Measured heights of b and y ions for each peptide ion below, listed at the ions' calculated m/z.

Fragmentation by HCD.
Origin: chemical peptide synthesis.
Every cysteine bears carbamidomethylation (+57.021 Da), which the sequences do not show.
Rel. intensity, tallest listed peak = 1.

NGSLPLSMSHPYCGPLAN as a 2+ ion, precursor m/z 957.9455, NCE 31
1543.703 1.00 <y14>
259.104 0.67 <b3>
891.403 0.55 <y8>
172.072 0.41 <b2>
1333.566 0.25 <y12>
414.235 0.12 <y4>
1115.494 0.12 <y10>
471.256 0.12 <y5>
204.098 0.11 <y2>
133.061 0.10 <y1>
1501.656 0.09 <b14>
631.287 0.09 <y6>
1024.488 0.09 <b10>
1246.534 0.09 <y11>
1446.650 0.08 <y13>
372.188 0.07 <b4>
1284.604 0.07 <b12>
1028.462 0.06 <y9>
1444.635 0.05 <b13>
772.355 0.05 <y14++>
1656.787 0.04 <y15>
469.241 0.04 <b5>
794.350 0.03 <y7>
799.858 0.03 <b15++>
582.325 0.02 <b6>
751.332 0.02 <b14++>
669.357 0.02 <b7>

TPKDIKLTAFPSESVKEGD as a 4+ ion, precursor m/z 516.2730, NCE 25
558.327 1.00 <b10++>
634.304 0.55 <y6>
448.204 0.31 <y4>
442.230 0.22 <b4>
650.369 0.21 <b12++>
474.219 0.20 <y9++>
484.792 0.17 <b9++>
547.272 0.17 <y5>
763.347 0.16 <y7>
714.890 0.14 <b13++>
850.379 0.10 <y8>
134.045 0.09 <y1>
317.656 0.09 <y6++>
555.314 0.07 <b5>
606.853 0.05 <b11++>
398.750 0.03 <b7++>
433.915 0.03 <b12+++>
758.406 0.03 <b14++>
342.208 0.03 <b6++>
683.409 0.03 <b6>
274.140 0.03 <y5++>
199.108 0.02 <b2>
320.109 0.02 <y3>
1115.646 0.02 <b10>
191.066 0.02 <y2>
503.259 0.02 <y14+++>
643.682 0.02 <b18+++>
327.203 0.02 <b3>
449.274 0.02 <b8++>
947.432 0.01 <y9>
382.177 0.01 <y7++>
505.940 0.01 <b14+++>
796.493 0.01 <b7>
404.904 0.01 <b11+++>
476.929 0.01 <b13+++>
807.940 0.01 <b15++>
547.754 0.01 <y10++>
624.675 0.01 <b17+++>

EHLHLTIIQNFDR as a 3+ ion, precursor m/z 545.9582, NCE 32
679.316 1.00 <y5>
551.257 0.85 <y4>
792.400 0.54 <y6>
175.119 0.34 <y1>
731.378 0.28 <b12++>
731.383 0.28 <b6>
366.195 0.25 <b6++>
437.214 0.23 <y3>
844.468 0.20 <b7>
517.252 0.19 <b4>
630.336 0.17 <b5>
905.484 0.14 <y7>
422.737 0.12 <b7++>
267.109 0.10 <b2>
380.193 0.09 <b3>
290.146 0.08 <y2>
957.552 0.07 <b8>
1006.532 0.07 <y8>
315.672 0.06 <b5++>
396.704 0.04 <y6++>
479.279 0.04 <b8++>
340.162 0.04 <y5++>
685.383 0.03 <y11++>
1119.616 0.02 <y9>
259.130 0.02 <b4++>
628.841 0.01 <y10++>
276.132 0.01 <y4++>
543.309 0.01 <b9++>
1085.610 0.01 <b9>
219.111 0.01 <y3++>
453.246 0.01 <y7++>

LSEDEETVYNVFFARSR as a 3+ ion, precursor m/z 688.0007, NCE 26
974.955 1.00 <y16++>
931.439 0.86 <y15++>
866.918 0.72 <y14++>
809.405 0.41 <y13++>
680.362 0.33 <y11++>
744.883 0.31 <y12++>
201.123 0.22 <b2>
580.304 0.17 <y9++>
629.838 0.09 <y10++>
445.193 0.03 <b4>
498.772 0.02 <y8++>

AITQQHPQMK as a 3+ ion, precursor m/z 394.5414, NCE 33
503.265 1.00 <y4>
147.113 0.62 <y1>
278.153 0.33 <y2>
640.324 0.19 <y5>
185.128 0.18 <b2>
406.212 0.14 <y3>
499.248 0.12 <y8++>
768.382 0.08 <y6>

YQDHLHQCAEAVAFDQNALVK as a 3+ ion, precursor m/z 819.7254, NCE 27
677.286 1.00 <b11++>
641.767 0.51 <b10++>
1005.536 0.47 <y9>
934.499 0.33 <y8>
726.820 0.29 <b12++>
762.338 0.22 <b13++>
577.246 0.19 <b9++>
787.431 0.17 <y7>
1104.605 0.16 <y10>
541.727 0.11 <b8++>
1175.642 0.10 <y11>
672.404 0.08 <y6>
794.358 0.06 <b6>
147.113 0.06 <y1>
246.181 0.06 <y2>
1353.564 0.05 <b11>
922.417 0.05 <b7>
1049.955 0.05 <b18++>
1304.684 0.04 <y12>
893.386 0.04 <b15++>
657.299 0.04 <b5>
359.265 0.03 <y3>
292.129 0.03 <b2>
544.345 0.03 <y5>
461.712 0.03 <b7++>
835.873 0.03 <b14++>
1452.632 0.03 <b12>
467.753 0.02 <y8++>
552.806 0.02 <y10++>
1083.523 0.02 <y19++>
1282.527 0.02 <b10>
1153.484 0.02 <b9>
407.156 0.02 <b3>

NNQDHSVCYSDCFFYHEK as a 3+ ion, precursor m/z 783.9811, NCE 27
778.303 1.00 <y11++>
723.346 0.34 <y5>
1232.504 0.33 <y9>
1030.445 0.32 <y7>
870.414 0.29 <y6>
1145.472 0.23 <y8>
515.726 0.22 <y7++>
413.214 0.20 <y3>
955.369 0.19 <b8>
576.278 0.19 <y4>
1118.447 0.19 <y17++>
478.188 0.17 <b8++>
939.882 0.15 <y14++>
660.749 0.15 <b11++>
1061.425 0.14 <y16++>
795.338 0.09 <b7>
698.287 0.08 <y10++>
147.113 0.08 <y1>
1320.491 0.07 <b11>
616.756 0.07 <y9++>
229.093 0.06 <b2>
573.240 0.06 <y8++>
276.155 0.05 <y2>
435.711 0.04 <y6++>

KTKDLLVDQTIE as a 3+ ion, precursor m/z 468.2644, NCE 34
148.060 1.00 <y1>
457.271 0.13 <b8++>
261.145 0.09 <y2>
699.440 0.08 <b6>
798.508 0.07 <b7>
521.301 0.07 <b9++>
586.356 0.06 <b5>
913.535 0.05 <b8>
571.824 0.05 <b10++>
350.224 0.04 <b6++>
399.758 0.04 <b7++>
473.272 0.03 <b4>
230.150 0.02 <b2>
1041.594 0.02 <b9>
1142.642 0.02 <b10>
358.245 0.02 <b3>
293.682 0.01 <b5++>
628.366 0.01 <b11++>
237.140 0.01 <b4++>

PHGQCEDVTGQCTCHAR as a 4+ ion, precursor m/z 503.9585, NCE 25
545.729 1.00 <y9++>
495.206 0.51 <y8++>
412.653 0.32 <b7++>
652.777 0.25 <y11++>
595.264 0.21 <y10++>
824.299 0.20 <b7>
364.155 0.10 <y9+++>
355.140 0.08 <b6++>
420.199 0.07 <b4>
580.230 0.06 <b5>
804.324 0.05 <y6>
644.293 0.05 <y5>
512.711 0.05 <b9++>
402.666 0.05 <y6++>
466.695 0.04 <y7++>
235.119 0.04 <b2>
462.187 0.04 <b8++>
709.272 0.04 <b6>
923.368 0.04 <b8>
717.298 0.04 <y12++>
543.246 0.03 <y4>
290.618 0.03 <b5++>
397.178 0.03 <y10+++>
246.156 0.02 <y2>
175.119 0.02 <y1>
383.215 0.02 <y3>
531.878 0.02 <y13+++>
989.404 0.01 <y8>
292.140 0.01 <b3>
330.473 0.01 <y8+++>
210.603 0.01 <b4++>
932.383 0.01 <y7>
1090.452 0.01 <y9>
322.650 0.01 <y5++>
797.314 0.01 <y13++>
311.466 0.01 <y7+++>
272.126 0.01 <y4++>

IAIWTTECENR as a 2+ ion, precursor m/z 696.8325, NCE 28
909.373 1.00 <y7>
1095.452 0.91 <y8>
185.128 0.57 <b2>
808.325 0.51 <y6>
298.213 0.29 <b3>
707.278 0.17 <y5>
548.230 0.16 <y8++>
578.235 0.16 <y4>
1208.536 0.16 <y9>
484.292 0.12 <b4>
604.772 0.11 <y9++>
1279.574 0.08 <y10>
289.162 0.07 <y2>
418.204 0.04 <y3>
585.340 0.04 <b5>
175.119 0.03 <y1>
455.190 0.01 <y7++>
404.666 0.01 <y6++>
815.430 0.01 <b7>
686.387 0.01 <b6>
354.142 0.01 <y5++>

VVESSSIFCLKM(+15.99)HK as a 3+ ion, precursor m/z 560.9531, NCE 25
741.858 1.00 <y12++>
677.336 0.23 <y11++>
199.144 0.21 <b2>
791.392 0.18 <y13++>
633.820 0.06 <y10++>
590.304 0.04 <y9++>
147.113 0.03 <y1>
328.187 0.02 <b3>
979.485 0.02 <y7>
490.246 0.02 <y7++>
284.172 0.01 <y2>
559.302 0.01 <y4>
431.207 0.01 <y3>
546.788 0.01 <y8++>
832.417 0.01 <y6>

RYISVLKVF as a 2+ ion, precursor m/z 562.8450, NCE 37
732.440 1.00 <b6>
619.356 0.57 <b5>
860.535 0.49 <b7>
480.305 0.32 <b8++>
166.086 0.24 <y1>
520.288 0.14 <b4>
265.155 0.11 <y2>
393.250 0.03 <y3>
433.256 0.02 <b3>
320.172 0.01 <b2>

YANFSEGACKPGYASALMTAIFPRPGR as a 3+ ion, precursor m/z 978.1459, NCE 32
902.980 1.00 <y17++>
1219.109 0.39 <y23++>
1111.072 0.36 <y21++>
349.151 0.31 <b3>
1047.043 0.25 <y19++>
1175.593 0.18 <y22++>
967.027 0.16 <y18++>
235.108 0.14 <b2>
1082.561 0.09 <y20++>
1292.644 0.08 <y24++>
329.193 0.08 <y3>
1349.665 0.07 <y25++>
496.219 0.07 <b4>
582.347 0.06 <y5>
854.454 0.06 <y16++>
729.415 0.06 <y6>
573.316 0.06 <y10++>
175.119 0.05 <y1>
708.893 0.04 <y13++>
842.500 0.04 <y7>
507.796 0.04 <y9++>
583.251 0.03 <b5>
840.352 0.03 <b8>
1145.625 0.03 <y10>
1014.584 0.03 <y9>
457.272 0.03 <y8++>
291.677 0.03 <y5++>
1707.900 0.03 <y16>
825.943 0.02 <y15++>
744.411 0.02 <y14++>

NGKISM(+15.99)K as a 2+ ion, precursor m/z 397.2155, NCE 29
494.264 1.00 <y4>
340.194 0.77 <y6++>
381.180 0.57 <y3>
679.381 0.43 <y6>
147.113 0.38 <y1>
413.251 0.21 <b4>
622.359 0.20 <y5>
311.683 0.20 <y5++>
294.148 0.19 <y2>
172.072 0.13 <b2>
300.167 0.12 <b3>
500.283 0.12 <b5>
647.318 0.02 <b6>